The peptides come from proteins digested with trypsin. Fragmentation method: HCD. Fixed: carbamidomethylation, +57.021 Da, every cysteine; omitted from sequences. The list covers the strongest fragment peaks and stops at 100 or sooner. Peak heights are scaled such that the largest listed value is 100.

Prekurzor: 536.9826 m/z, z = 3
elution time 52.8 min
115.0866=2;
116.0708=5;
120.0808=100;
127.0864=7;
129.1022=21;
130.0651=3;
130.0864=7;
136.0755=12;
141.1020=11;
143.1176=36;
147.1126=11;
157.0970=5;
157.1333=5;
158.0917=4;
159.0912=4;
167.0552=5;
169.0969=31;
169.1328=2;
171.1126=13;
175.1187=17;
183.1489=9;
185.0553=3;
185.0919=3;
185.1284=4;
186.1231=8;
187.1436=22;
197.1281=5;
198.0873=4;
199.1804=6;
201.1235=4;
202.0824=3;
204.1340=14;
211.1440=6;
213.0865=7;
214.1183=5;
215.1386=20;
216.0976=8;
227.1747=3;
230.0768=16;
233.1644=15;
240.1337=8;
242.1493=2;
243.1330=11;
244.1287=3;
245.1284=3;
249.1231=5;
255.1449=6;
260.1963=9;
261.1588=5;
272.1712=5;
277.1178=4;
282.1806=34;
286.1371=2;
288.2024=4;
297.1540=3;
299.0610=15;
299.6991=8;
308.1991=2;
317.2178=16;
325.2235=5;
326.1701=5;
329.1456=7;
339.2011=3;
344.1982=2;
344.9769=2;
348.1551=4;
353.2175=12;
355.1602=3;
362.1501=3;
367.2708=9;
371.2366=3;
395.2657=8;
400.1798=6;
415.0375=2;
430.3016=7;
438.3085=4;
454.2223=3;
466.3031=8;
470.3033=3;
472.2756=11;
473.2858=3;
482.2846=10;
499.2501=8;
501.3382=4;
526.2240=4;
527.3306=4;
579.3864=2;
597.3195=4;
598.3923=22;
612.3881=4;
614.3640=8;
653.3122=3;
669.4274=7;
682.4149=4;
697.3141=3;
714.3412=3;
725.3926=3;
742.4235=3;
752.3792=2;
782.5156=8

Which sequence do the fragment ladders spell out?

Precursor record: m/z 536.9826 | charge 3+ | neutral mass 1607.926 Da.

Series: y; read from: C-terminus; start: water plus a proton (19.018):
y1 147.1126: +128.0948 = K
y2 204.1340: +57.0214 = G
y3 317.2178: +113.0838 = L/I
y4 430.3016: +113.0838 = L/I
y5 501.3382: +71.0366 = A
y6 598.3923: +97.0541 = P
y7 669.4274: +71.0351 = A
y8 782.5156: +113.0882 = L/I
From the end of the y ladder to the whole peptide (MH+): 826.42 = an unread stretch

Beginning at a proton (1.007), read the b ions from the N-terminus:
b2 171.1126: +170.1053 = a mass that would fit A + V, or G + L/I
b3 286.1371: +115.0245 = D
b4 400.1798: +114.0427 = N
b5 499.2501: +99.0703 = V
b7 714.3412: +215.0911 = a mass that would fit N + T, or Q + S

The complement of y 782.5156 lies 113.08 from b 714.3412: L/I

Together the steps give <gap 170.1053>DNV<gap 215.0911>LLAPALLGK, with each open stretch written as its mass. Each L may be isoleucine.

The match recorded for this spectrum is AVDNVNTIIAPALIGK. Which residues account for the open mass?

Gap 170.1053 -> AV (170.106)
Gap 215.0911 -> NT (215.091)
Calculated mass 1607.925 Da; observed 1607.926 Da.

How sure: very strong
Matched peaks:
y1-H2O	129.10
y1-NH3	130.09
a2	143.12
y1	147.11
b2	171.11
y2-H2O	186.12
y2	204.13
internal-APA	240.13
internal-IAP	282.18
b3	286.14
y6++	299.70
y3	317.22
internal-VDN	329.15
internal-IAPA	353.22
internal-IIAP	395.27
b4	400.18
y4	430.30
b5	499.25
y5	501.34
y6	598.39
y7	669.43
b7-NH3	697.31
b7	714.34
y8	782.52